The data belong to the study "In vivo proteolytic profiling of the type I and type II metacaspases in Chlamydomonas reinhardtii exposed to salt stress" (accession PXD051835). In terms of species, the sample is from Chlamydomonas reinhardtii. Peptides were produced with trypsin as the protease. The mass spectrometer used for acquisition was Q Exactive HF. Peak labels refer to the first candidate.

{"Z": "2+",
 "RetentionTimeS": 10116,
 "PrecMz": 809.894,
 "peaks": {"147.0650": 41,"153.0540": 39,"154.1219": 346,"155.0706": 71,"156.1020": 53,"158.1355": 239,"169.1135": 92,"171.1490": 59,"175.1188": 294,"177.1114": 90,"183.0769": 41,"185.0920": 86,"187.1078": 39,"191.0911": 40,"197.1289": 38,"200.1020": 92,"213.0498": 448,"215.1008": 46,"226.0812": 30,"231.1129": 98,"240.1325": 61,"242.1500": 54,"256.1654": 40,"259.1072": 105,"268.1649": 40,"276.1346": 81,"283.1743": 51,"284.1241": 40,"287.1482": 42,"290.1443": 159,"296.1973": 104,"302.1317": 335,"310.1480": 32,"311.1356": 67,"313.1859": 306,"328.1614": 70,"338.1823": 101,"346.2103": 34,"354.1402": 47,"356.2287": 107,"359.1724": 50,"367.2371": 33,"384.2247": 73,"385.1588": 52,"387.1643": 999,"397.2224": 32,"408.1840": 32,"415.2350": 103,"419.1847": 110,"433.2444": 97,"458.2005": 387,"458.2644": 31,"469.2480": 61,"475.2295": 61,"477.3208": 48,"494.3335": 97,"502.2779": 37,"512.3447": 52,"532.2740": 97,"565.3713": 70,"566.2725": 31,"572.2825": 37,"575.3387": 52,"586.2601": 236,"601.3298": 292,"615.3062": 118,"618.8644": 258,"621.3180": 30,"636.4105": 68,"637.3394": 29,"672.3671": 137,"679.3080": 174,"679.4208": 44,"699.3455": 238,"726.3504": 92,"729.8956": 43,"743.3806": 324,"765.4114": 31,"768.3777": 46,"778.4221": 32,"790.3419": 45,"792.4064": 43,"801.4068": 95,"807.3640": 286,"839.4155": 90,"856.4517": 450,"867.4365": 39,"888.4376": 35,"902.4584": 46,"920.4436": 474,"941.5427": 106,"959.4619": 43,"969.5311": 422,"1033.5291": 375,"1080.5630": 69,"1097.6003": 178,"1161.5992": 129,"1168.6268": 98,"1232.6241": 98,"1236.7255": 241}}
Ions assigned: 175.1188 is y1; 231.1129 is a2; 259.1072 is b2; 290.1443 is y2; 313.1859 is internal-AQL; 328.1614 is internal-QAQ; 359.1724 is a3; 387.1643 is b3; 419.1847 is y3; 458.2005 is b4; 475.2295 is internal-FQAQ; 532.2740 is y4; 586.2601 is b5; 615.3062 is y5-64; 679.3080 is y5; 699.3455 is b6; 790.3419 is y6-17; 807.3640 is y6; 856.4517 is y7-64; 920.4436 is y7; 969.5311 is y8-64; 1033.5291 is y8; 1161.5992 is y9; 1168.6268 is y10-64; 1232.6241 is y10
Suggested sequence: [-17.0265]-QFQAQLLQM[+15.9949]IEDR
Reliability: 99%
Modifications: cyclisation to pyroglutamate on the N-terminus and oxidation on M9
Backbone bonds with an ion: 11 of 12
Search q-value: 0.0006
Protein: peptidylprolyl isomerase (CHLRE_01g001750v5, A8JD56)
Stretches of unproven order: Q1-F2